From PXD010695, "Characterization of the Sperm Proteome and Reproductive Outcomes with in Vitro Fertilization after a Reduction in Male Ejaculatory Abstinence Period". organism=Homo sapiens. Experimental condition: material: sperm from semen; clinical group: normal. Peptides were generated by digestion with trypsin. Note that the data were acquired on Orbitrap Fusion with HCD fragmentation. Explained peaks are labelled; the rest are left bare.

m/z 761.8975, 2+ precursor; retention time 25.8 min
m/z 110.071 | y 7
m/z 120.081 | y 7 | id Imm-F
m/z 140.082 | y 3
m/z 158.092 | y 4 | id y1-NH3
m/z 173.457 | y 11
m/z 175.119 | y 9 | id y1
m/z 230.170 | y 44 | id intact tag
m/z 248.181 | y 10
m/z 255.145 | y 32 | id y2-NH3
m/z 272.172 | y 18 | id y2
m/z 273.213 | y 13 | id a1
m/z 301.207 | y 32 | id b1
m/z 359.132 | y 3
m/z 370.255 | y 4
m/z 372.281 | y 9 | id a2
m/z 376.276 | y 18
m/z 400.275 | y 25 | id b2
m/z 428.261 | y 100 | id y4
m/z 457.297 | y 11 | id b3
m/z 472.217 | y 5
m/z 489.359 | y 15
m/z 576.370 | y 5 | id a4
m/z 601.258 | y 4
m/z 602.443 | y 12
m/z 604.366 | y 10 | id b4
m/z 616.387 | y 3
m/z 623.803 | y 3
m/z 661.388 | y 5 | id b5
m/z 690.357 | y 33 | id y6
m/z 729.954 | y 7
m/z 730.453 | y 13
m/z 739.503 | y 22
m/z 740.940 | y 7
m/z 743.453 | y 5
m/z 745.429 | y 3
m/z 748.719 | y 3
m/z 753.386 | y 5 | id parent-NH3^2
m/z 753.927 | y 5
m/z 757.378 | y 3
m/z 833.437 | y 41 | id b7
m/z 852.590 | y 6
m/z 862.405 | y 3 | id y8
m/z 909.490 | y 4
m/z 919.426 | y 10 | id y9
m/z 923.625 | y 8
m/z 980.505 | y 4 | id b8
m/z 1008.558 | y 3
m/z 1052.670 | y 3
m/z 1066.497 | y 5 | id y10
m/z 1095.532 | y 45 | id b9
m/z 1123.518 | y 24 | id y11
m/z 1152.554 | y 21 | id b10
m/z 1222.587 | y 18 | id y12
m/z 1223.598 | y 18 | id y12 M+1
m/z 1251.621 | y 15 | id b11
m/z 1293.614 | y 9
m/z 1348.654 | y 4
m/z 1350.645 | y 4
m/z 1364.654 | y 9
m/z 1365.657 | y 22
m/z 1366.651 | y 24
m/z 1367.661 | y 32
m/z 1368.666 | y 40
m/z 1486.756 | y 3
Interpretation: [TMT6plex]-AVGFGGDFDGVPR - very high, 99%
Molecular formula: C66[13C]4H104N17[15N]O20 | Calculated monoisotopic mass: 1521.7779 Da | Precursor error: +1.7 ppm | Share of listed intensity explained: 63% | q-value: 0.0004 | Organism: Homo sapiens | Precursor neutral mass: 1521.780 Da | Order not shown by the fragments: G6-D7